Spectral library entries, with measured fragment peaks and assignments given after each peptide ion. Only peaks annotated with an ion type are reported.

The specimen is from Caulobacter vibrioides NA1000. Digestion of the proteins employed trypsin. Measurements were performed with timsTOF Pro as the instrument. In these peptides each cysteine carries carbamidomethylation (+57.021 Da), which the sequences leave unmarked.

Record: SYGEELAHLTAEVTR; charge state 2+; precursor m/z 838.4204
251.102[2%] = b2
375.239[1%] = y3
437.167[2%] = b4
504.276[1%] = y4
548.195[1%] = b5-H2O
566.206[2%] = b5
575.315[2%] = y5
651.307[1%] = b12^2+
661.277[1%] = b6-H2O
676.359[7%] = y6
679.292[1%] = b6
722.335[1%] = a7
750.332[2%] = b7
789.447[5%] = y7
887.387[2%] = b8
926.502[3%] = y8
997.545[7%] = y9
1000.466[1%] = b9
1110.630[2%] = y10
1239.671[4%] = y11
1425.738[7%] = y13
1675.832[100%] = parent
Match confidence: 0.99

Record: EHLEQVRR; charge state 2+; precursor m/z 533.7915
249.101[2%] = b2-H2O
267.107[4%] = b2
380.194[3%] = b3
491.226[1%] = b4-H2O
509.234[1%] = b4
513.278[1%] = internal EQVR
541.320[3%] = y4-NH3
558.347[1%] = y4
670.364[3%] = y5-NH3
687.388[2%] = y5
783.453[4%] = y6-NH3
800.470[4%] = y6
892.466[4%] = b7
920.502[2%] = y7-NH3
937.537[7%] = y7
1066.575[100%] = parent
Match confidence: 0.99

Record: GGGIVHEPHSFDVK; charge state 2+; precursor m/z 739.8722
228.169[6%] = y2-H2O
246.181[3%] = y2
257.159[5%] = a4
285.156[4%] = b4
361.206[4%] = y3
384.224[3%] = b5
442.722[5%] = b9^2+
597.801[4%] = y10^2+
617.281[11%] = b12^2+
650.327[15%] = b7
683.315[5%] = internal PHSFDV
829.415[12%] = y7
884.445[9%] = b9
958.454[10%] = y8
1478.742[100%] = parent
Match confidence: 0.99

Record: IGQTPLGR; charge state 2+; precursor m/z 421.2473
271.175[9%] = a3
328.198[11%] = y3-NH3
442.276[45%] = y4
480.244[9%] = b5-NH3
543.327[76%] = y5
654.350[18%] = y6-NH3
671.387[41%] = y6
710.403[13%] = y7-H2O
728.404[100%] = y7
Match confidence: 0.99